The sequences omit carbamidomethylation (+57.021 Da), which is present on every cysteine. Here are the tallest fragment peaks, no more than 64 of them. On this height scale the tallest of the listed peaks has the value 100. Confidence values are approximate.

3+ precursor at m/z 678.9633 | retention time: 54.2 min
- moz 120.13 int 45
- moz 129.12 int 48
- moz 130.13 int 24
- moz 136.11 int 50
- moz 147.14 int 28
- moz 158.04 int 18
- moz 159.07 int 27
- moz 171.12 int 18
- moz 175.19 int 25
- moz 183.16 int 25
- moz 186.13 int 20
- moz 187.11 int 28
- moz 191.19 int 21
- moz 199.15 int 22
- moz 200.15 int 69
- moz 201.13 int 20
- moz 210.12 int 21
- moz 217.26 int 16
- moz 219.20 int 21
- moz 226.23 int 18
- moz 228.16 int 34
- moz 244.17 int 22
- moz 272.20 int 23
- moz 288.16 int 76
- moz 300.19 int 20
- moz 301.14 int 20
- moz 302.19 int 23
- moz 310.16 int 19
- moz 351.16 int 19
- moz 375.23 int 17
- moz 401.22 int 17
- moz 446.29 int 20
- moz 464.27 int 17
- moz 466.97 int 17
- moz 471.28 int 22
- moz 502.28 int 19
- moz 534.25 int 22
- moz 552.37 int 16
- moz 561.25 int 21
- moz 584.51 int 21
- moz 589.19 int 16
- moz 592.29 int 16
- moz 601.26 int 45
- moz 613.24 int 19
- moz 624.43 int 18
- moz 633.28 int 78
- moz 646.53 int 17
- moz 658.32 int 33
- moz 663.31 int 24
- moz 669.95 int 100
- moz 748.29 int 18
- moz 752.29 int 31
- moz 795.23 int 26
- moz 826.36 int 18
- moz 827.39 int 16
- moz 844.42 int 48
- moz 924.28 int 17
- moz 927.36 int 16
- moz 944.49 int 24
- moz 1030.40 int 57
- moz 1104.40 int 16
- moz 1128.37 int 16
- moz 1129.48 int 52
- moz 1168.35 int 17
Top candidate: FATEASYPPFESM(+15.99)DANNK
Assignment confidence: 99%
Chemical formula: C89H127N21O32S | Calculated mass: 2033.8677 Da | Precursor mass error: +0.2 ppm | Share of listed intensity explained: 31% | Bond coverage: 10 of 17 | Observed mass: 2033.868 Da | Residues the ladder does not order: T3-Y7, P9-F10, S12-M13
Annotated peaks:
mz,ion
120.13,F immonium
129.12,y1-H2O
136.11,Y immonium
147.14,y1
191.19,a2
219.20,b2
244.17,y2-NH3
302.19,b3-H2O
375.23,y3
446.29,y4
502.28,b5-H2O
561.25,y5
589.19,b6-H2O
633.28,y11^2+
752.29,b7-H2O
795.23,y7
924.28,y8
944.49,y17^2+
1168.35,y10

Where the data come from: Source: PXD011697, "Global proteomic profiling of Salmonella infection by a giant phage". Organism: Salmonella phage SPN3US. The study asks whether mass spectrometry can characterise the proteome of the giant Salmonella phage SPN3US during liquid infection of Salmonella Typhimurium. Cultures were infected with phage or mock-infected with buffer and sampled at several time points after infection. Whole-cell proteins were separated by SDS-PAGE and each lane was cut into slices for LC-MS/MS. Experimental condition: material: cells; medium: M9CA medium with glucose. Peptides were generated by digestion with trypsin. These spectra were measured on Orbitrap Fusion Lumos. Fragment tolerance: 0.5 m/z.